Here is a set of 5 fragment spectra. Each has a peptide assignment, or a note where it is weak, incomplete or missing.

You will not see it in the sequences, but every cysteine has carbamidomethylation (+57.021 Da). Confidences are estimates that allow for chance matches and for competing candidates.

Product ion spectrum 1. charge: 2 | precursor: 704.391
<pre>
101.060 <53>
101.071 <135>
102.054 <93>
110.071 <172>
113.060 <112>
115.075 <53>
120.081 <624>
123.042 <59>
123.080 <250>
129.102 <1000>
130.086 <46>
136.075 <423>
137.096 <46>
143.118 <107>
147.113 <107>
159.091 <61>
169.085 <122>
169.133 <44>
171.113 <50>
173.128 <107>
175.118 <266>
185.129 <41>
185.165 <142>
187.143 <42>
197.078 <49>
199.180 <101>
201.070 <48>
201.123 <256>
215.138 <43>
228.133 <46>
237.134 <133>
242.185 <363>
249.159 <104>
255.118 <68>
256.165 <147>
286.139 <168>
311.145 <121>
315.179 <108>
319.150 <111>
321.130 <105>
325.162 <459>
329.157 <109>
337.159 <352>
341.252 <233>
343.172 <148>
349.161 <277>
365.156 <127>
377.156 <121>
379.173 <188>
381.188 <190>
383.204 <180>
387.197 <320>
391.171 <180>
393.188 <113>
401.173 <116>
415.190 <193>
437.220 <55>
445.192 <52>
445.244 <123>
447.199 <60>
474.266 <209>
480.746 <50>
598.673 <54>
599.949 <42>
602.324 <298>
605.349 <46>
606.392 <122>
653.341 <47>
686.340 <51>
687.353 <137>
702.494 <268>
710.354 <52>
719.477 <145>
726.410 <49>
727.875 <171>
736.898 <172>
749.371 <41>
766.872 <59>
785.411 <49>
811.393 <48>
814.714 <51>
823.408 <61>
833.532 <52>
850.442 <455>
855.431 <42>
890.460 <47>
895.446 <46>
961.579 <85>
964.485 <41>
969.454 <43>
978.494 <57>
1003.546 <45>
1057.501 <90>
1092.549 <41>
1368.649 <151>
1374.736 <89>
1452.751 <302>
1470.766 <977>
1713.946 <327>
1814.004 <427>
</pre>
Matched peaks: no ion series assigned
Plausible peptides: no peptide assigned
Neutral mass: 1406.767 Da

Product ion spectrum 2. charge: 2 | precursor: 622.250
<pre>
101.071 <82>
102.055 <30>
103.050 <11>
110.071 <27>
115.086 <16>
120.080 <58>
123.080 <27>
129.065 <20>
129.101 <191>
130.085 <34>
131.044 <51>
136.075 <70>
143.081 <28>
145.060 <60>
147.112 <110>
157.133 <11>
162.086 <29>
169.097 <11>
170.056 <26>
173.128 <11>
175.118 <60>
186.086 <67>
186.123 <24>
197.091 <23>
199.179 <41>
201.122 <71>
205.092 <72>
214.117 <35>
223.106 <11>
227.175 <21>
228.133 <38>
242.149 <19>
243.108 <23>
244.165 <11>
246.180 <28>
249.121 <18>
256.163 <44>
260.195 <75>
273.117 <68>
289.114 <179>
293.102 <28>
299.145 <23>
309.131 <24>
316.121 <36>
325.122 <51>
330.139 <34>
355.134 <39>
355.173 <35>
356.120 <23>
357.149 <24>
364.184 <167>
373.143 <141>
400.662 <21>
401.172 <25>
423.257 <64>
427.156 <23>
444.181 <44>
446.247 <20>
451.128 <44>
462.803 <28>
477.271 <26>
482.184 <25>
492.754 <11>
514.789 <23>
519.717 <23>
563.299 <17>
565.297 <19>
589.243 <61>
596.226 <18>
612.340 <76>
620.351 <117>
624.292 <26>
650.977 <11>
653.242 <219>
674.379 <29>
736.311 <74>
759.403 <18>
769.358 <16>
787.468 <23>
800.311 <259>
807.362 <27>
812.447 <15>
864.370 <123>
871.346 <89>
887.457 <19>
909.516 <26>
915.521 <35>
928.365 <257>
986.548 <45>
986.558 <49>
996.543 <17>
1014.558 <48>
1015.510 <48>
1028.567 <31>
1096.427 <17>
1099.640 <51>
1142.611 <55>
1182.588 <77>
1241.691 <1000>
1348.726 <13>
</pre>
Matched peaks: no ion series assigned
Plausible peptides: no reliable match
Neutral mass: 1242.485 Da

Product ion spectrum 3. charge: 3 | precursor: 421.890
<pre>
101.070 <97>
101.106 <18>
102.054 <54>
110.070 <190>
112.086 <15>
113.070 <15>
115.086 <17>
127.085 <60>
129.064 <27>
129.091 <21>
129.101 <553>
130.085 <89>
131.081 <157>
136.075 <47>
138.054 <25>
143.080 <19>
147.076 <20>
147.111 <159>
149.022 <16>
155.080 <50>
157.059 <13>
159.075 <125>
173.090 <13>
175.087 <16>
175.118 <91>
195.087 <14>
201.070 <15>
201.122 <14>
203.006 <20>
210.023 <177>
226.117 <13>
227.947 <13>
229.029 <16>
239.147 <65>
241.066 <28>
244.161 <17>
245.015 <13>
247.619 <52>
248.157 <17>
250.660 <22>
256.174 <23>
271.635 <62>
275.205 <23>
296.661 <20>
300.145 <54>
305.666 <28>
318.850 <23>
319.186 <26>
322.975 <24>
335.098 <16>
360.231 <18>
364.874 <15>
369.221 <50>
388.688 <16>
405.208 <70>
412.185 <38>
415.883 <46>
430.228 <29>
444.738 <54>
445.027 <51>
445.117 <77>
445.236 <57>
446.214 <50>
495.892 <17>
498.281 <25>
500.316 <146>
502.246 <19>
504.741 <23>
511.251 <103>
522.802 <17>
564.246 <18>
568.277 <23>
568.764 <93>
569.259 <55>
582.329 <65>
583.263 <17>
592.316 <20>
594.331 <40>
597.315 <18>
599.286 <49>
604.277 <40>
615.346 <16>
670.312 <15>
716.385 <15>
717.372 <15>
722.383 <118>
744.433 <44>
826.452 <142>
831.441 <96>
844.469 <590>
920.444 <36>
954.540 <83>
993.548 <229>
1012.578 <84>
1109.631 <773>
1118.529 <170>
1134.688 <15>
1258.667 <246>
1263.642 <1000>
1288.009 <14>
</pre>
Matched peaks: no ion series assigned
Plausible peptides: no peptide assigned
Neutral mass: 1262.648 Da

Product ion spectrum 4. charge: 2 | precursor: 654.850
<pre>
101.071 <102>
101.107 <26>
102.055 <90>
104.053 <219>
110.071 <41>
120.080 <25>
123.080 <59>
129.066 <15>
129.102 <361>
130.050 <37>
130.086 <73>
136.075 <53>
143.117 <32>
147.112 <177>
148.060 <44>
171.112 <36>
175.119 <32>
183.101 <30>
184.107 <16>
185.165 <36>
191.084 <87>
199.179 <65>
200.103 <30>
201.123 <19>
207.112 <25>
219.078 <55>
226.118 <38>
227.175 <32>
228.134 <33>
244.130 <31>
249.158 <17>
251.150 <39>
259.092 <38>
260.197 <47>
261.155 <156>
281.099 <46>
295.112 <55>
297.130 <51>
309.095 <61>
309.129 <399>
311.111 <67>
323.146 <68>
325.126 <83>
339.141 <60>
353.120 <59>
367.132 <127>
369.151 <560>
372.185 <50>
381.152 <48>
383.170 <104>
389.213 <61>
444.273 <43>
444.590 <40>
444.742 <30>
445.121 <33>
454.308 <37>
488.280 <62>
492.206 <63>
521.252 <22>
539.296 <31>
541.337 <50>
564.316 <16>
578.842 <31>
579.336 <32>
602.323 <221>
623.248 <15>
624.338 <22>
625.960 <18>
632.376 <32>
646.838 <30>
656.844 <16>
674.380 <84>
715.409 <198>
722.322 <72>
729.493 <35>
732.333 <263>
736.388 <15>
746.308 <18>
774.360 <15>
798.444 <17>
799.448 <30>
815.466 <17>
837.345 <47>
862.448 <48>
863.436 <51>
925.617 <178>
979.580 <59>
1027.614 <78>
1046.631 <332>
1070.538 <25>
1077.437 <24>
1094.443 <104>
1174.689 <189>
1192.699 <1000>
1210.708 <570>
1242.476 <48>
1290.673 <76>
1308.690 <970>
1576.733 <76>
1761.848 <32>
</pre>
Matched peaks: no ion series assigned
Plausible peptides: none found
Neutral mass: 1307.685 Da

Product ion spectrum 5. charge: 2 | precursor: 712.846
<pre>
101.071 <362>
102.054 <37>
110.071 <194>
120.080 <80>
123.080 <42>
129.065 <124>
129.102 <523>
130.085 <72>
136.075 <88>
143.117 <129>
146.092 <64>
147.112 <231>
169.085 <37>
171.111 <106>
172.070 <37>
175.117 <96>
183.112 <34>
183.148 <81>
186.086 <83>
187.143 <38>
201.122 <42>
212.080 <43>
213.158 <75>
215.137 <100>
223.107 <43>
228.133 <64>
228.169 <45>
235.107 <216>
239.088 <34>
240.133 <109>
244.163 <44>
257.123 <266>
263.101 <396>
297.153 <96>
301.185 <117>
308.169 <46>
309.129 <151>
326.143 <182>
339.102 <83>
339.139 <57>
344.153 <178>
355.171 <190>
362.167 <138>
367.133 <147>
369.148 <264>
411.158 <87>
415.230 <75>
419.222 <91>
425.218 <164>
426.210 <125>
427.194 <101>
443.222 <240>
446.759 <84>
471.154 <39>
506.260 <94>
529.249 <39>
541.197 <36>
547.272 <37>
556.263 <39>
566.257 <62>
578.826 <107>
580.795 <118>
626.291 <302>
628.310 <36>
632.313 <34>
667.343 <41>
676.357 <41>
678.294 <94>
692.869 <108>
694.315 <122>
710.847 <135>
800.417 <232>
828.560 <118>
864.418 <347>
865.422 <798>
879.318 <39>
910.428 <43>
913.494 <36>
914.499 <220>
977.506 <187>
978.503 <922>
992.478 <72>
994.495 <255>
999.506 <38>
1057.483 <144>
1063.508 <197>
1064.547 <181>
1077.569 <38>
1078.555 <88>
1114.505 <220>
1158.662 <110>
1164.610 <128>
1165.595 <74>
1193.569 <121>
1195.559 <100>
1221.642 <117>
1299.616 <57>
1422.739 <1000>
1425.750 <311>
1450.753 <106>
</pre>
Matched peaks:
147.112 → y1
864.418 → y7
992.478 → y8
1063.508 → y9
263.101 → b2
362.167 → b3
129.102 → y1-H2O
130.085 → y1-NH3
800.417 → y7-CH4SO
235.107 → a2
101.071 → imm Q
120.080 → imm F
Plausible peptides:
1. DFVAQNNTM[+15.9949]QIK - 0.75
2. none of these - 0.25
Neutral mass: 1423.677 Da

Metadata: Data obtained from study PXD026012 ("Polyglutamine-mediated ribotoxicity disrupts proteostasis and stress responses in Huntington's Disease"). Species in the dataset: Homo sapiens and Mus musculus. Polysome or detergent-resistant aggregate proteins precipitated with methanol-chloroform, reduced, alkylated and trypsin digested in urea. Peptides were separated by nanoLC on a C18 EASY-Spray column and analysed by data-dependent MS/MS on a Q Exactive Plus or Orbitrap Elite. Digest: trypsin. Charge deconvolution was applied to those fragments whose charge was readable.